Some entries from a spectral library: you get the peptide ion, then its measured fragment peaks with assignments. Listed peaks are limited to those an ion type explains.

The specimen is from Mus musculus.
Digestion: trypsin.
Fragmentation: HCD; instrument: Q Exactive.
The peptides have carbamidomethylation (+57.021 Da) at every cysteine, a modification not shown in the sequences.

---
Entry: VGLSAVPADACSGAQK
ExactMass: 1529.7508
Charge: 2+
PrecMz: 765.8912
mz: [129.103, 143.118, 147.113, 159.076, 171.113, 183.114, 201.123, 258.145, 270.182, 284.125, 329.182, 339.203, 357.214, 400.256, 410.242, 428.252, 490.265, 499.325, 502.728, 509.308, 527.320, 552.258, 650.297, 721.332, 836.364, 1004.449, 1174.552, 1261.580]
intensity: [39, 28, 22, 27, 33, 21, 35, 76, 57, 40, 86, 46, 38, 101, 84, 225, 30, 76, 62, 40, 88, 32, 24, 58, 22, 999, 28, 63]
assignment: ["a2+", "int GL-CO", "y1+", "int SA", "int GL", "int LS-H2O", "int LS", "y2-NH3+", "b3+", "int PAD", "y3-NH3+", "b4-H2O+", "b4+", "a5+", "b5-H2O+", "b5+", "y5+", "a6+", "y10++", "b6-H2O+", "b6+", "y11++", "y6+", "y7+", "y8+", "y10+", "y12+", "y13+"]
Certainty: 99%

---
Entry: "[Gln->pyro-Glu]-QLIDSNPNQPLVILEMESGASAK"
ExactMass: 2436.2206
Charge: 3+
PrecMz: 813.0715
mz: [197.128, 200.139, 218.151, 305.181, 310.213, 338.208, 340.162, 433.241, 453.234, 520.275, 540.269, 751.358, 780.356, 909.396, 1022.478, 1135.571, 1444.773]
intensity: [160, 999, 173, 214, 389, 391, 684, 257, 514, 263, 282, 249, 399, 704, 548, 511, 634]
assignment: ["a2+", "y2-H2O+", "y2+", "y3+", "a3+", "b3+", "int PNQ", "y5+", "b4+", "y6+", "b5+", "b7+", "y8+", "y9+", "y10+", "y11+", "y14+"]
Certainty: 90%

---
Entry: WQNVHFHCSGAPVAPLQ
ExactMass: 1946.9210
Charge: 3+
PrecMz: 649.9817
mz: [147.077, 159.092, 169.098, 169.134, 183.150, 197.129, 211.145, 243.134, 260.161, 268.167, 315.146, 339.204, 357.214, 428.251, 528.253, 618.269, 618.755, 627.268, 653.787, 654.273, 662.787, 665.315, 711.316, 760.849, 796.361, 817.397, 949.442, 1324.569]
intensity: [999, 175, 65, 287, 443, 233, 330, 181, 261, 243, 115, 58, 659, 61, 44, 47, 82, 244, 51, 120, 930, 51, 219, 324, 296, 82, 46, 355]
assignment: ["y1+", "immonium W", "int AP", "int PV-CO", "int PL-CO", "int PV", "int PL", "y2-NH3+", "y2+", "int APV", "b2+", "y3-H2O+", "y3+", "y4+", "b4+", "b10-H2O++", "b10-NH3++", "b10++", "b11-H2O++", "b11-NH3++", "b11++", "b5+", "b12++", "b13++", "b14++", "y15++", "b7+", "b11+"]
Certainty: 99%

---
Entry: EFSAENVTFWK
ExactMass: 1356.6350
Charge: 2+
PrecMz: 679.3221
mz: [102.055, 120.081, 129.102, 130.086, 147.113, 159.092, 249.123, 259.107, 333.192, 346.140, 564.226, 581.308, 923.450, 1081.521]
intensity: [283, 999, 736, 185, 440, 267, 566, 227, 272, 156, 219, 179, 211, 215]
assignment: ["a1+", "immonium F", "y1-H2O+", "y1-NH3+", "y1+", "immonium W", "a2+", "b2-H2O+", "y2+", "b3-H2O+", "b5+", "y4+", "y7+", "y9+"]
Certainty: 99%

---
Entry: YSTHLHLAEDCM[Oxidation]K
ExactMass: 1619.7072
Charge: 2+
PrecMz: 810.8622
mz: [129.103, 130.086, 136.076, 147.113, 230.149, 390.180, 454.180, 461.215, 489.211, 505.206, 574.300, 602.295, 739.352, 778.859, 802.347, 818.372, 852.440, 882.372, 923.477, 955.434, 1019.429, 1132.515, 1167.548]
intensity: [286, 77, 116, 156, 70, 155, 189, 164, 167, 74, 186, 276, 146, 999, 148, 107, 132, 173, 91, 204, 245, 140, 165]
assignment: ["y1-H2O+", "y1-NH3+", "immonium Y", "y1+", "y2-CH4SO+", "y3-CH4SO+", "y3+", "a4+", "b4+", "y4-CH4SO+", "a5+", "b5+", "b6+", "precursor-CH4SO++", "precursor-NH3++", "y7-CH4SO+", "b7+", "y7+", "b8+", "y8-CH4SO+", "y8+", "y9+", "b10+"]
Certainty: 99%